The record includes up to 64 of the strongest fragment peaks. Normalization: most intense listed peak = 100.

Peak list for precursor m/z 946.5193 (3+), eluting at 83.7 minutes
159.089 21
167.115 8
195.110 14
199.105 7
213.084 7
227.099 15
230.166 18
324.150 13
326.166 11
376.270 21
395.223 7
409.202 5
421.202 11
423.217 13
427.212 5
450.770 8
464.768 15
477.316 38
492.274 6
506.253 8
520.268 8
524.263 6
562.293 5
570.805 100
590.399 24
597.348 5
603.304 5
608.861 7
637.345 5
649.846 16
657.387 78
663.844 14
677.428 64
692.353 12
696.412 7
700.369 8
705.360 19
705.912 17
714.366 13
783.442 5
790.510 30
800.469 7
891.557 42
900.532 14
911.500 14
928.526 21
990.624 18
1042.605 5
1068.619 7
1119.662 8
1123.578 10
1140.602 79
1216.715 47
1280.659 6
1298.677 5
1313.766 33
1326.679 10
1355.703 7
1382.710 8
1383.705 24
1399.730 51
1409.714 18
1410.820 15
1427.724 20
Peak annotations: y1 at 376.270, y2 at 477.316, y3 at 590.399, y4 at 677.428, y5 at 790.510, y6 at 891.557, y7 at 990.624, y8 at 1119.662, y9 at 1216.715, y9(2+) at 608.861, y10 at 1313.766, y10(2+) at 657.387, y11 at 1410.820, y11(2+) at 705.912, b5 at 800.469, b6 at 928.526, b6(2+) at 464.768, b8 at 1140.602, b8(2+) at 570.805, b9 at 1326.679, b9(2+) at 663.844, b10 at 1427.724, b10(2+) at 714.366, b3-NH3 at 597.348, b4-NH3 at 696.412, b5-NH3 at 783.442, b6-NH3 at 911.500, b8-NH3 at 1123.578, b8-NH3(2+) at 562.293, b10-H2O at 1409.714, b10-H2O(2+) at 705.360, a6 at 900.532, a9 at 1298.677, a10 at 1399.730, int. PP-CO at 167.115, int. PP at 195.110, int. TP at 199.105, int. PD at 213.084, int. PE at 227.099, int. PPE at 324.150, int. PEV at 326.166, int. PPPE at 421.202, int. PPEV at 423.217, int. PEVT at 427.212, int. PPPEV at 520.268, int. PPEVT at 524.263, int. PPEVTL at 637.345, W immonium at 159.089, tag ion at 230.166
Ranked matches:
  (+229.16)-VREVSQPDWTPPPEVTLSLTK(+229.16)	0.99
Formula: C123[13C]8H211N29[15N]2O38
Theoretical neutral mass: 2836.5740 Da
Backbone bonds with an ion: 15 of 20
Neutral mass: 2836.536 Da
Order taken from the database: V1-S5, P7-D8

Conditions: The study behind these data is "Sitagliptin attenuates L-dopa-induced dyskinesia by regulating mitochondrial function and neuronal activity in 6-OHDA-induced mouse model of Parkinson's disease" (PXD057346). Origin (species): Mus musculus. Conditions of this sample: run type: fraction series; material: striatum; mixed conditions: vehicle + L-dopa and sitagliptin + L-dopa; fraction: fraction 07. enzyme=trypsin. The measurements used Orbitrap Exploris 240 as the mass spectrometer and HCD for fragmentation.